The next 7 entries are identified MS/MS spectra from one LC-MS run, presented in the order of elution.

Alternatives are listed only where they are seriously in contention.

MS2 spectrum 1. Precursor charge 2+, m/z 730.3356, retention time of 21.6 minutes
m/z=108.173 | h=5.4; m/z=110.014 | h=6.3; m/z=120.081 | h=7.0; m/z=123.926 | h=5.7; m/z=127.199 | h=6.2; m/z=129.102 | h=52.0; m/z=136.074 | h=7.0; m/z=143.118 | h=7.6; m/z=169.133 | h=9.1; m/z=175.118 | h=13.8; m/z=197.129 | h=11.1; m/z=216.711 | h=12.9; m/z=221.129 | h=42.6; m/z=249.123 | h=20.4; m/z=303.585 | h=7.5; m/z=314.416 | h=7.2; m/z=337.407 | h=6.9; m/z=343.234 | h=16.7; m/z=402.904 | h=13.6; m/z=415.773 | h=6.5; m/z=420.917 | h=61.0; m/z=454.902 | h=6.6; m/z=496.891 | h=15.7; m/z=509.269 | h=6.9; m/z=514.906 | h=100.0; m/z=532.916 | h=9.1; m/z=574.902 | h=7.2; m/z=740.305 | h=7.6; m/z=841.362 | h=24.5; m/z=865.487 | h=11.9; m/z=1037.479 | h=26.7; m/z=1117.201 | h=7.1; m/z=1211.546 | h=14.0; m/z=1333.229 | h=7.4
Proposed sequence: TFSSPVTC[Carbamidomethyl]GSFNR (prob. 0.90)
Error: +0.3 ppm; Matched intensity: 27%; Species: Anncaliia algerae; Neutral mass: 1458.657 Da
Fragment annotation:
m/z=108.173 | h=5.4 | id=n/a; m/z=110.014 | h=6.3 | id=n/a; m/z=120.081 | h=7.0 | id=Imm-F; m/z=123.926 | h=5.7 | id=n/a; m/z=127.199 | h=6.2 | id=n/a; m/z=129.102 | h=52.0 | id=n/a; m/z=136.074 | h=7.0 | id=n/a; m/z=143.118 | h=7.6 | id=n/a; m/z=169.133 | h=9.1 | id=n/a; m/z=175.118 | h=13.8 | id=y1; m/z=197.129 | h=11.1 | id=n/a; m/z=216.711 | h=12.9 | id=n/a; m/z=221.129 | h=42.6 | id=a2; m/z=249.123 | h=20.4 | id=b2; m/z=303.585 | h=7.5 | id=n/a; m/z=314.416 | h=7.2 | id=n/a; m/z=337.407 | h=6.9 | id=n/a; m/z=343.234 | h=16.7 | id=n/a; m/z=402.904 | h=13.6 | id=n/a; m/z=415.773 | h=6.5 | id=n/a; m/z=420.917 | h=61.0 | id=n/a; m/z=454.902 | h=6.6 | id=n/a; m/z=496.891 | h=15.7 | id=n/a; m/z=509.269 | h=6.9 | id=n/a; m/z=514.906 | h=100.0 | id=n/a; m/z=532.916 | h=9.1 | id=n/a; m/z=574.902 | h=7.2 | id=n/a; m/z=740.305 | h=7.6 | id=y6; m/z=841.362 | h=24.5 | id=y7; m/z=865.487 | h=11.9 | id=n/a; m/z=1037.479 | h=26.7 | id=y9; m/z=1117.201 | h=7.1 | id=n/a; m/z=1211.546 | h=14.0 | id=y11; m/z=1333.229 | h=7.4 | id=n/a

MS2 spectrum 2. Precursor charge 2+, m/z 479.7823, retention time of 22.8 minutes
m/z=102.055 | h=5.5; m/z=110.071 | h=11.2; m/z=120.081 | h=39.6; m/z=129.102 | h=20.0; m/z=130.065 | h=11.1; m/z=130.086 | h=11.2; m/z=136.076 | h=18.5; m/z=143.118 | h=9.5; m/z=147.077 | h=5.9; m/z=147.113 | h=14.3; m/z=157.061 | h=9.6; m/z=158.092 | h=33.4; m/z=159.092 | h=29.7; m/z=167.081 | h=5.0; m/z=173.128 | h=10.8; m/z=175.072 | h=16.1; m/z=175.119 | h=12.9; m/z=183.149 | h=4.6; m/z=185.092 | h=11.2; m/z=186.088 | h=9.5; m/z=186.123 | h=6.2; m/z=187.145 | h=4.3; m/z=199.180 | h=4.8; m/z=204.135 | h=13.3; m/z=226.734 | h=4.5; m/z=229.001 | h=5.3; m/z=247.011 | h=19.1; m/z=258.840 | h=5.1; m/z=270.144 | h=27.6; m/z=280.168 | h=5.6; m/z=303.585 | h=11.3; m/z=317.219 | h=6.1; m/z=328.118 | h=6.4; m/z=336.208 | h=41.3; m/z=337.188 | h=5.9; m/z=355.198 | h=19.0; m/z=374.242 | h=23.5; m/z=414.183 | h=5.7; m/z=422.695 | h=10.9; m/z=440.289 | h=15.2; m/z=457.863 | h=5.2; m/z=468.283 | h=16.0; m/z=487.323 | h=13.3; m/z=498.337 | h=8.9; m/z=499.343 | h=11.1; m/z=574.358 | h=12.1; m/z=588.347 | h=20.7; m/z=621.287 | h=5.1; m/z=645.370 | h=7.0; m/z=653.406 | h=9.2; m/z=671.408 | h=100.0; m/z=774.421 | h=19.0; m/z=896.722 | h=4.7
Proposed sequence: SSIPSLGIGK (prob. 0.99)
Error: +0.6 ppm; Matched intensity: 48%; Species: Anncaliia algerae; Neutral mass: 957.550 Da
Fragment annotation:
m/z=102.055 | h=5.5 | id=n/a; m/z=110.071 | h=11.2 | id=n/a; m/z=120.081 | h=39.6 | id=n/a; m/z=129.102 | h=20.0 | id=y1-H2O; m/z=130.065 | h=11.1 | id=n/a; m/z=130.086 | h=11.2 | id=y1-NH3; m/z=136.076 | h=18.5 | id=n/a; m/z=143.118 | h=9.5 | id=n/a; m/z=147.077 | h=5.9 | id=a2; m/z=147.113 | h=14.3 | id=y1; m/z=157.061 | h=9.6 | id=b2-H2O; m/z=158.092 | h=33.4 | id=n/a; m/z=159.092 | h=29.7 | id=n/a; m/z=167.081 | h=5.0 | id=n/a; m/z=173.128 | h=10.8 | id=n/a; m/z=175.072 | h=16.1 | id=b2; m/z=175.119 | h=12.9 | id=n/a; m/z=183.149 | h=4.6 | id=n/a; m/z=185.092 | h=11.2 | id=n/a; m/z=186.088 | h=9.5 | id=n/a; m/z=186.123 | h=6.2 | id=y2-H2O; m/z=187.145 | h=4.3 | id=n/a; m/z=199.180 | h=4.8 | id=n/a; m/z=204.135 | h=13.3 | id=y2; m/z=226.734 | h=4.5 | id=n/a; m/z=229.001 | h=5.3 | id=n/a; m/z=247.011 | h=19.1 | id=n/a; m/z=258.840 | h=5.1 | id=n/a; m/z=270.144 | h=27.6 | id=b3-H2O; m/z=280.168 | h=5.6 | id=n/a; m/z=303.585 | h=11.3 | id=n/a; m/z=317.219 | h=6.1 | id=y3; m/z=328.118 | h=6.4 | id=n/a; m/z=336.208 | h=41.3 | id=y7++; m/z=337.188 | h=5.9 | id=n/a; m/z=355.198 | h=19.0 | id=int. PSLG; m/z=374.242 | h=23.5 | id=y4; m/z=414.183 | h=5.7 | id=n/a; m/z=422.695 | h=10.9 | id=n/a; m/z=440.289 | h=15.2 | id=n/a; m/z=457.863 | h=5.2 | id=n/a; m/z=468.283 | h=16.0 | id=int. PSLGI; m/z=487.323 | h=13.3 | id=y5; m/z=498.337 | h=8.9 | id=n/a; m/z=499.343 | h=11.1 | id=n/a; m/z=574.358 | h=12.1 | id=y6; m/z=588.347 | h=20.7 | id=n/a; m/z=621.287 | h=5.1 | id=n/a; m/z=645.370 | h=7.0 | id=n/a; m/z=653.406 | h=9.2 | id=y7-H2O; m/z=671.408 | h=100.0 | id=y7; m/z=774.421 | h=19.0 | id=n/a; m/z=896.722 | h=4.7 | id=n/a

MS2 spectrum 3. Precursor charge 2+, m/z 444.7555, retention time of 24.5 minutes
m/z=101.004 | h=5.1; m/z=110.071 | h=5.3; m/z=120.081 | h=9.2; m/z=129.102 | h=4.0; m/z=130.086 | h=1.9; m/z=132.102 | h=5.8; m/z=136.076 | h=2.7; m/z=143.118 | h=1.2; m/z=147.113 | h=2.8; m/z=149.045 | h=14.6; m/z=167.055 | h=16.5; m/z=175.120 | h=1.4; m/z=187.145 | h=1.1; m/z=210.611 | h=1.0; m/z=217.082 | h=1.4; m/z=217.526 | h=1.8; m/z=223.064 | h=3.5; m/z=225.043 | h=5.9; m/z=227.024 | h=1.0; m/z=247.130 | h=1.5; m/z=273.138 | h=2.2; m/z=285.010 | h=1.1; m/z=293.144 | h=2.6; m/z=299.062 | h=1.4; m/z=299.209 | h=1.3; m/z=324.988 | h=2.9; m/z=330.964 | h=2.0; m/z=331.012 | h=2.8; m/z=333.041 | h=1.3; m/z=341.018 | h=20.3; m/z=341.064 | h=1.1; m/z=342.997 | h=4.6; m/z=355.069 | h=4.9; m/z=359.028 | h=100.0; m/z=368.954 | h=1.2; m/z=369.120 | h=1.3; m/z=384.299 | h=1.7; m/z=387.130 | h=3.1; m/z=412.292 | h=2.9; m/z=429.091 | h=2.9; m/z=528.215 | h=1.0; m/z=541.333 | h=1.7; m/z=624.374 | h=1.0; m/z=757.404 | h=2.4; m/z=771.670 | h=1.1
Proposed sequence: KGLIETDL (prob. 0.90)
Error: +0.1 ppm; Matched intensity: 7%; Species: Anncaliia algerae; Neutral mass: 887.496 Da
Fragment annotation:
m/z=101.004 | h=5.1 | id=n/a; m/z=110.071 | h=5.3 | id=n/a; m/z=120.081 | h=9.2 | id=n/a; m/z=129.102 | h=4.0 | id=n/a; m/z=130.086 | h=1.9 | id=n/a; m/z=132.102 | h=5.8 | id=y1; m/z=136.076 | h=2.7 | id=n/a; m/z=143.118 | h=1.2 | id=n/a; m/z=147.113 | h=2.8 | id=n/a; m/z=149.045 | h=14.6 | id=n/a; m/z=167.055 | h=16.5 | id=n/a; m/z=175.120 | h=1.4 | id=n/a; m/z=187.145 | h=1.1 | id=n/a; m/z=210.611 | h=1.0 | id=n/a; m/z=217.082 | h=1.4 | id=n/a; m/z=217.526 | h=1.8 | id=n/a; m/z=223.064 | h=3.5 | id=n/a; m/z=225.043 | h=5.9 | id=n/a; m/z=227.024 | h=1.0 | id=n/a; m/z=247.130 | h=1.5 | id=y2; m/z=273.138 | h=2.2 | id=n/a; m/z=285.010 | h=1.1 | id=n/a; m/z=293.144 | h=2.6 | id=n/a; m/z=299.062 | h=1.4 | id=n/a; m/z=299.209 | h=1.3 | id=b3; m/z=324.988 | h=2.9 | id=n/a; m/z=330.964 | h=2.0 | id=n/a; m/z=331.012 | h=2.8 | id=n/a; m/z=333.041 | h=1.3 | id=n/a; m/z=341.018 | h=20.3 | id=n/a; m/z=341.064 | h=1.1 | id=n/a; m/z=342.997 | h=4.6 | id=n/a; m/z=355.069 | h=4.9 | id=n/a; m/z=359.028 | h=100.0 | id=n/a; m/z=368.954 | h=1.2 | id=n/a; m/z=369.120 | h=1.3 | id=n/a; m/z=384.299 | h=1.7 | id=a4; m/z=387.130 | h=3.1 | id=n/a; m/z=412.292 | h=2.9 | id=b4; m/z=429.091 | h=2.9 | id=n/a; m/z=528.215 | h=1.0 | id=n/a; m/z=541.333 | h=1.7 | id=b5; m/z=624.374 | h=1.0 | id=b6-H2O; m/z=757.404 | h=2.4 | id=b7; m/z=771.670 | h=1.1 | id=n/a

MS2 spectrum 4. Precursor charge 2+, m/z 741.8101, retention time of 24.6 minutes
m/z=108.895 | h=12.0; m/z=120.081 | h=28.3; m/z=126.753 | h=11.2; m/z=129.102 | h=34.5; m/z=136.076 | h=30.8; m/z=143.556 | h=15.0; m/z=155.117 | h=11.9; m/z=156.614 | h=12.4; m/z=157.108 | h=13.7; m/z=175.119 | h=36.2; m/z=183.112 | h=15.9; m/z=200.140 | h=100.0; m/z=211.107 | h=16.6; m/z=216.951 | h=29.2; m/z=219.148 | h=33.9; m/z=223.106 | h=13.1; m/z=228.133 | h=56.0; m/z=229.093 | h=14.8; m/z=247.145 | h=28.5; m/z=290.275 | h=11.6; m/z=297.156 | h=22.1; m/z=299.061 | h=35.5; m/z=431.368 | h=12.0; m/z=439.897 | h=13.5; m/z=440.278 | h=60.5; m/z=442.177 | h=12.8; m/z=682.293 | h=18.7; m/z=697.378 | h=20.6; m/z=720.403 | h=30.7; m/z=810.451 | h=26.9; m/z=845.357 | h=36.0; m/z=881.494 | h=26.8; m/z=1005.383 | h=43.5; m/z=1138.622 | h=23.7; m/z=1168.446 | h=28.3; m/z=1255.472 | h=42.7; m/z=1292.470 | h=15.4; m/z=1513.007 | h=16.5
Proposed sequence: NLSYC[Carbamidomethyl]YC[Carbamidomethyl]FAER (prob. 0.99)
Error: -0.8 ppm; Matched intensity: 47%; Species: Anncaliia algerae; Neutral mass: 1481.606 Da
Fragment annotation:
m/z=108.895 | h=12.0 | id=n/a; m/z=120.081 | h=28.3 | id=Imm-F; m/z=126.753 | h=11.2 | id=n/a; m/z=129.102 | h=34.5 | id=n/a; m/z=136.076 | h=30.8 | id=Imm-Y; m/z=143.556 | h=15.0 | id=n/a; m/z=155.117 | h=11.9 | id=n/a; m/z=156.614 | h=12.4 | id=n/a; m/z=157.108 | h=13.7 | id=y1-H2O; m/z=175.119 | h=36.2 | id=y1; m/z=183.112 | h=15.9 | id=n/a; m/z=200.140 | h=100.0 | id=a2; m/z=211.107 | h=16.6 | id=b2-NH3; m/z=216.951 | h=29.2 | id=n/a; m/z=219.148 | h=33.9 | id=n/a; m/z=223.106 | h=13.1 | id=n/a; m/z=228.133 | h=56.0 | id=b2; m/z=229.093 | h=14.8 | id=n/a; m/z=247.145 | h=28.5 | id=n/a; m/z=290.275 | h=11.6 | id=n/a; m/z=297.156 | h=22.1 | id=b3-H2O; m/z=299.061 | h=35.5 | id=n/a; m/z=431.368 | h=12.0 | id=n/a; m/z=439.897 | h=13.5 | id=n/a; m/z=440.278 | h=60.5 | id=n/a; m/z=442.177 | h=12.8 | id=n/a; m/z=682.293 | h=18.7 | id=y5; m/z=697.378 | h=20.6 | id=n/a; m/z=720.403 | h=30.7 | id=n/a; m/z=810.451 | h=26.9 | id=n/a; m/z=845.357 | h=36.0 | id=y6; m/z=881.494 | h=26.8 | id=n/a; m/z=1005.383 | h=43.5 | id=y7; m/z=1138.622 | h=23.7 | id=n/a; m/z=1168.446 | h=28.3 | id=y8; m/z=1255.472 | h=42.7 | id=y9; m/z=1292.470 | h=15.4 | id=n/a; m/z=1513.007 | h=16.5 | id=n/a

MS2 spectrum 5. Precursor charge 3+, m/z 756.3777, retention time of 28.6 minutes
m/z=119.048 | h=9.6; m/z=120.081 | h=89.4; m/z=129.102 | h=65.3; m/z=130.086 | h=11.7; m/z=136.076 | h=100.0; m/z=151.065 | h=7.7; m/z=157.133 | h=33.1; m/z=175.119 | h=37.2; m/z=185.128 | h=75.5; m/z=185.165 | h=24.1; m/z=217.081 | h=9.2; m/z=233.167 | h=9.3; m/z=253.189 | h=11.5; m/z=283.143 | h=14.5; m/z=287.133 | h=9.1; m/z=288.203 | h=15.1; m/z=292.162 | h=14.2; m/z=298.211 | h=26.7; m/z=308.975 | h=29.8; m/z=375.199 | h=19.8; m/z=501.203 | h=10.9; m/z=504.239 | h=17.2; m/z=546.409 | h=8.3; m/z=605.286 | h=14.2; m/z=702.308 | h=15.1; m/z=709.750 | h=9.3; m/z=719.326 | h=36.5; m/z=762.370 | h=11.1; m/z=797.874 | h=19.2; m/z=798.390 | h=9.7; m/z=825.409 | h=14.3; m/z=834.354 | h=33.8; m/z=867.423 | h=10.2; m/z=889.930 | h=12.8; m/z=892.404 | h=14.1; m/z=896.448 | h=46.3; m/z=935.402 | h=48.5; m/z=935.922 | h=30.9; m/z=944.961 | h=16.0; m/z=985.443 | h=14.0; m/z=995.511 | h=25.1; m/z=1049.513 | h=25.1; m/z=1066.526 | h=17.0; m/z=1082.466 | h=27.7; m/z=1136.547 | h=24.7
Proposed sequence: IALVSEQENFSPEKYDEIR (prob. 0.90)
Error: -0.2 ppm; Matched intensity: 44%; Species: Anncaliia algerae; Neutral mass: 2266.111 Da
Fragment annotation:
m/z=119.048 | h=9.6 | id=n/a; m/z=120.081 | h=89.4 | id=Imm-F; m/z=129.102 | h=65.3 | id=n/a; m/z=130.086 | h=11.7 | id=n/a; m/z=136.076 | h=100.0 | id=Imm-Y; m/z=151.065 | h=7.7 | id=n/a; m/z=157.133 | h=33.1 | id=a2; m/z=175.119 | h=37.2 | id=y1; m/z=185.128 | h=75.5 | id=b2; m/z=185.165 | h=24.1 | id=n/a; m/z=217.081 | h=9.2 | id=int. SE; m/z=233.167 | h=9.3 | id=n/a; m/z=253.189 | h=11.5 | id=n/a; m/z=283.143 | h=14.5 | id=n/a; m/z=287.133 | h=9.1 | id=n/a; m/z=288.203 | h=15.1 | id=y2; m/z=292.162 | h=14.2 | id=n/a; m/z=298.211 | h=26.7 | id=b3; m/z=308.975 | h=29.8 | id=n/a; m/z=375.199 | h=19.8 | id=n/a; m/z=501.203 | h=10.9 | id=n/a; m/z=504.239 | h=17.2 | id=n/a; m/z=546.409 | h=8.3 | id=n/a; m/z=605.286 | h=14.2 | id=n/a; m/z=702.308 | h=15.1 | id=n/a; m/z=709.750 | h=9.3 | id=n/a; m/z=719.326 | h=36.5 | id=n/a; m/z=762.370 | h=11.1 | id=n/a; m/z=797.874 | h=19.2 | id=n/a; m/z=798.390 | h=9.7 | id=n/a; m/z=825.409 | h=14.3 | id=n/a; m/z=834.354 | h=33.8 | id=n/a; m/z=867.423 | h=10.2 | id=n/a; m/z=889.930 | h=12.8 | id=n/a; m/z=892.404 | h=14.1 | id=y14++; m/z=896.448 | h=46.3 | id=n/a; m/z=935.402 | h=48.5 | id=n/a; m/z=935.922 | h=30.9 | id=y15++; m/z=944.961 | h=16.0 | id=n/a; m/z=985.443 | h=14.0 | id=y16++; m/z=995.511 | h=25.1 | id=n/a; m/z=1049.513 | h=25.1 | id=y8; m/z=1066.526 | h=17.0 | id=n/a; m/z=1082.466 | h=27.7 | id=n/a; m/z=1136.547 | h=24.7 | id=y9
Likely interfering peptide: YKTEAENNNKPSFALAYFTDNTEAER (4+, m/z 756.61): b2 at 292.16; y3 at 375.20; y4 at 504.24; y5 at 605.29; y6 at 719.33; y7 at 834.35; y8 at 935.40; y9 at 1082.47

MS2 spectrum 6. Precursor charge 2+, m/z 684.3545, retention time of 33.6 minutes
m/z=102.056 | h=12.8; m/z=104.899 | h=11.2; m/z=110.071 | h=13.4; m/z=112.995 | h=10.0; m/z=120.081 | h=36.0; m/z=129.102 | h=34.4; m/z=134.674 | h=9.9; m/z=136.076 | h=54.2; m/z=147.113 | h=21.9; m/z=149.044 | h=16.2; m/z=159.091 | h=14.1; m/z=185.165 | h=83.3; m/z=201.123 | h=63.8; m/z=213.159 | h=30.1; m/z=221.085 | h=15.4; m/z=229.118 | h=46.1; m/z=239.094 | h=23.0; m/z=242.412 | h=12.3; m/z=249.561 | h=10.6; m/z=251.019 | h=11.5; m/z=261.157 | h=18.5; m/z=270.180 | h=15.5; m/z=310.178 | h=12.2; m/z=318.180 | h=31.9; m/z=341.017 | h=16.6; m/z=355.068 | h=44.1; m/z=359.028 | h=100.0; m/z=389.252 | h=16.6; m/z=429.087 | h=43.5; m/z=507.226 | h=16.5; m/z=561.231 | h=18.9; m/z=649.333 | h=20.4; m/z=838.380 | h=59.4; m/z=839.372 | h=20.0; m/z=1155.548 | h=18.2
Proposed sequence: VIGFLPYANDMK (prob. 0.90)
Error: -0.8 ppm; Matched intensity: 43%; Species: Anncaliia algerae; Neutral mass: 1366.694 Da
Fragment annotation:
m/z=102.056 | h=12.8 | id=n/a; m/z=104.899 | h=11.2 | id=n/a; m/z=110.071 | h=13.4 | id=n/a; m/z=112.995 | h=10.0 | id=n/a; m/z=120.081 | h=36.0 | id=Imm-F; m/z=129.102 | h=34.4 | id=y1-H2O; m/z=134.674 | h=9.9 | id=n/a; m/z=136.076 | h=54.2 | id=Imm-Y; m/z=147.113 | h=21.9 | id=y1; m/z=149.044 | h=16.2 | id=n/a; m/z=159.091 | h=14.1 | id=n/a; m/z=185.165 | h=83.3 | id=a2; m/z=201.123 | h=63.8 | id=n/a; m/z=213.159 | h=30.1 | id=b2; m/z=221.085 | h=15.4 | id=n/a; m/z=229.118 | h=46.1 | id=n/a; m/z=239.094 | h=23.0 | id=n/a; m/z=242.412 | h=12.3 | id=n/a; m/z=249.561 | h=10.6 | id=n/a; m/z=251.019 | h=11.5 | id=n/a; m/z=261.157 | h=18.5 | id=n/a; m/z=270.180 | h=15.5 | id=b3; m/z=310.178 | h=12.2 | id=n/a; m/z=318.180 | h=31.9 | id=int. IGF; m/z=341.017 | h=16.6 | id=n/a; m/z=355.068 | h=44.1 | id=n/a; m/z=359.028 | h=100.0 | id=n/a; m/z=389.252 | h=16.6 | id=n/a; m/z=429.087 | h=43.5 | id=n/a; m/z=507.226 | h=16.5 | id=y4; m/z=561.231 | h=18.9 | id=y5-NH3; m/z=649.333 | h=20.4 | id=n/a; m/z=838.380 | h=59.4 | id=y7; m/z=839.372 | h=20.0 | id=n/a; m/z=1155.548 | h=18.2 | id=y10

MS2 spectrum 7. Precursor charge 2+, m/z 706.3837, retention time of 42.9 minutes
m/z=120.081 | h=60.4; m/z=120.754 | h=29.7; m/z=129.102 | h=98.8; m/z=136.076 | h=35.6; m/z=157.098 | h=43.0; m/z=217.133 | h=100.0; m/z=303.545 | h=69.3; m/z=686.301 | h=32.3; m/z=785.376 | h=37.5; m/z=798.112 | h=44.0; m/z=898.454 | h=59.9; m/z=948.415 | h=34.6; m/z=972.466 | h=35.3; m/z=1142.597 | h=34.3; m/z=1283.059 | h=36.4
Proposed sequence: GVLPFLVDFYNK (prob. 0.90)
Error: -1.3 ppm; Matched intensity: 49%; Species: Anncaliia algerae; Neutral mass: 1410.753 Da
Fragment annotation:
m/z=120.081 | h=60.4 | id=Imm-F; m/z=120.754 | h=29.7 | id=n/a; m/z=129.102 | h=98.8 | id=a2; m/z=136.076 | h=35.6 | id=Imm-Y; m/z=157.098 | h=43.0 | id=b2; m/z=217.133 | h=100.0 | id=n/a; m/z=303.545 | h=69.3 | id=n/a; m/z=686.301 | h=32.3 | id=n/a; m/z=785.376 | h=37.5 | id=y6; m/z=798.112 | h=44.0 | id=n/a; m/z=898.454 | h=59.9 | id=y7; m/z=948.415 | h=34.6 | id=n/a; m/z=972.466 | h=35.3 | id=n/a; m/z=1142.597 | h=34.3 | id=y9; m/z=1283.059 | h=36.4 | id=n/a

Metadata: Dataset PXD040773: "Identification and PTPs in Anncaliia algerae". The sample is from Anncaliia algerae. The study sought new polar tube proteins of the microsporidian Anncaliia algerae. Polar tubes were purified from germinated spores, and their proteins were extracted in three ways (total extract, SDS extract, and sequential SDS then DTT extract) and identified by LC-MS/MS. Experimental condition: material: purified polar tubes from germinated spores; extract: total extract: 2.5% SDS with 100 mM DTT. Proteins were digested with trypsin. Tandem mass spectra were obtained on Q Exactive HF by means of HCD fragmentation.